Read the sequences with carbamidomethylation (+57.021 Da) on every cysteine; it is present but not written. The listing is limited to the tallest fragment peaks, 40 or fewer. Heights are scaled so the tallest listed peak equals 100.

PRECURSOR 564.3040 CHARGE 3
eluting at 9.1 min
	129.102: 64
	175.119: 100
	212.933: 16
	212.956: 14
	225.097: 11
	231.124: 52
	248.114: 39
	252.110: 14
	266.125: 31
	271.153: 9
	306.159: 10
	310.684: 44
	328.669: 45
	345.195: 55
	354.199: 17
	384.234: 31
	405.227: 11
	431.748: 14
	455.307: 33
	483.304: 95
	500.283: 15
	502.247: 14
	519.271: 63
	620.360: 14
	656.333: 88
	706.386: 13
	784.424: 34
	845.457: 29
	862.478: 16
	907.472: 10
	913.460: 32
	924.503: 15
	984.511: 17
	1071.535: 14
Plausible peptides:
1. RNLVHSAEKHNVMR	99%
Modified residues: none; Formula: C70H119N27O20S; Monoisotopic mass: 1689.8845 Da; Error: +3.3 ppm; Backbone bonds with an ion: 12 of 13; Order not fixed by the main ion series: R1-N2
Peaks accounted for: 175.119 -> y1, 225.097 -> HS internal, 252.110 -> HN internal, 271.153 -> b2, 306.159 -> y2, 310.684 -> b5 2+, 328.669 -> y5 2+, 345.195 -> b6-H2O 2+, 354.199 -> b6 2+, 384.234 -> b3, 405.227 -> y3, 455.307 -> a4, 483.304 -> b4, 502.247 -> y4-NH3, 519.271 -> y4, 620.360 -> b5, 656.333 -> y5, 784.424 -> y6, 907.472 -> b8, 913.460 -> y7, 984.511 -> y8, 1071.535 -> y9

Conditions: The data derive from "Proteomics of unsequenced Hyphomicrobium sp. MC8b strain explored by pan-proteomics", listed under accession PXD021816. Source organism: Hyphomicrobium sp. MC8b. Sample details: strain: MC8b; material: cells; medium: mineral minimal medium; time: exponential phase; genome: PRJEB40967. The digesting enzyme was trypsin. Analysis was carried out on Q Exactive HF.